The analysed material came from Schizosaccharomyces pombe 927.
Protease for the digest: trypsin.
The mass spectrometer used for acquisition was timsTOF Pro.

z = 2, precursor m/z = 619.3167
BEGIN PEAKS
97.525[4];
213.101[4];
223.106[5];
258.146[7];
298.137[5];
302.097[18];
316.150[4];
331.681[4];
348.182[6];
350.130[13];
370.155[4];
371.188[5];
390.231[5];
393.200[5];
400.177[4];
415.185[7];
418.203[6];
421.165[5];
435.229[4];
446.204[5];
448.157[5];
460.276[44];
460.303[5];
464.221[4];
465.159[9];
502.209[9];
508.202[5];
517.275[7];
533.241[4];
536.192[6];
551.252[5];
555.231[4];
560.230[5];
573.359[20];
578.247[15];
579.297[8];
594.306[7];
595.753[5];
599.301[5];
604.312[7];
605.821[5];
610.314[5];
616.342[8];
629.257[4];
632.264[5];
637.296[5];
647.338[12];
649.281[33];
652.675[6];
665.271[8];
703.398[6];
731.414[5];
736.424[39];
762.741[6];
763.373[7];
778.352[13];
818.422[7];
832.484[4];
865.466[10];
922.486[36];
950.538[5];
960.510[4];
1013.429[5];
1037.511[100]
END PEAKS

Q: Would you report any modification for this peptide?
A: Yes, the peptide is modified: deamidation on N3.

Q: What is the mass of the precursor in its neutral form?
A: With 1.00728 as the proton mass, (m/z − 1.00728) × 2 = 1236.619 Da.

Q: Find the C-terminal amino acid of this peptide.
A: K, that is, lysine.

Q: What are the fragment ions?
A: {"460.276": "y4", "573.359": "y5 +I", "736.424": "y6 +Y", "865.466": "y7 +E", "922.486": "y8 +G", "1037.511": "y9 +N[Deamidated]", "316.150": "b3 +SLN[Deamidated]", "502.209": "b5 +GE", "665.271": "b6 +Y", "778.352": "b7 +I", "258.146": "y2-H2O", "298.137": "b3-H2O", "610.314": "precursor-H2O^2+", "302.097": "int(N[Deamidated]GE)", "465.159": "int(N[Deamidated]GEY)"}

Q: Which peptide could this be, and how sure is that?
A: SLN[Deamidated]GEYIALEK
How sure: firm, 99%

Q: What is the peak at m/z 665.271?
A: Ion b6 is the peak at m/z 665.271: the first 6 residues (SLNGEY), charge 1+.